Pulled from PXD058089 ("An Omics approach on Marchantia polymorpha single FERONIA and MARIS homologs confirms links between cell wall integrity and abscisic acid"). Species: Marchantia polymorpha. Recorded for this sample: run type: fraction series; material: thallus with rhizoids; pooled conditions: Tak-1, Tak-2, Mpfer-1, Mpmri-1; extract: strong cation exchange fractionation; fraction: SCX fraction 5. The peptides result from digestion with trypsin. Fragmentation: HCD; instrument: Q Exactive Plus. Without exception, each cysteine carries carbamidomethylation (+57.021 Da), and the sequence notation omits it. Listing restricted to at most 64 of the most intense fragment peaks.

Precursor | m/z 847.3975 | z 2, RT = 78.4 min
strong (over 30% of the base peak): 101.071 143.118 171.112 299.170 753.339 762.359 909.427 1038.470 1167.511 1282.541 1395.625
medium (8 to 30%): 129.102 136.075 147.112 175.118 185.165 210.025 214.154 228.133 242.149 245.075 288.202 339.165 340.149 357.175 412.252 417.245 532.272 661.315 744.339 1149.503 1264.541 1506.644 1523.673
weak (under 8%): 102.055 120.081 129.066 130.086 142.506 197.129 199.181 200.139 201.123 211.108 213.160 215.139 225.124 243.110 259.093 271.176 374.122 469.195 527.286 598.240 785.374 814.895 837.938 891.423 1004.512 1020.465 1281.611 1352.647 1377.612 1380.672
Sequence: AVQLDEEFTEDELR (prob. 99%)
Modified residues: none | Chemical formula: C72H112N18O29 | Monoisotopic mass: 1692.7843 Da | Bonds covered: 12 of 13 | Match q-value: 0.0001 | Source protein: Uncharacterized protein (AXG93_3671s1280, A0A176WH50) | Protein positions: 350-363 | Measured neutral mass: 1692.780 Da | Order not fixed by the main ion series: A1-V2
Peaks accounted for: Imm-Q at 101.071, Imm-E at 102.055, Imm-F at 120.081, a2 at 143.118, b2 at 171.112, y1 at 175.118, int VQ-28 at 200.139, int QL-28 at 214.154, int VQ at 228.133, int QL at 242.149, int DE at 245.075, int EE at 259.093, a3 at 271.176, y2 at 288.202, b3 at 299.170, int QLD at 357.175, b4 at 412.252, y3 at 417.245, b5 at 527.286, y4 at 532.272, y5 at 661.315, y12-18^2 at 753.339, y6 at 762.359, y7-18 at 891.423, y7 at 909.427, y8-18 at 1020.465, y8 at 1038.470, y9-18 at 1149.503, y9 at 1167.511, y10 at 1282.541, y11-18 at 1377.612, y11 at 1395.625, y12-17 at 1506.644, y12 at 1523.673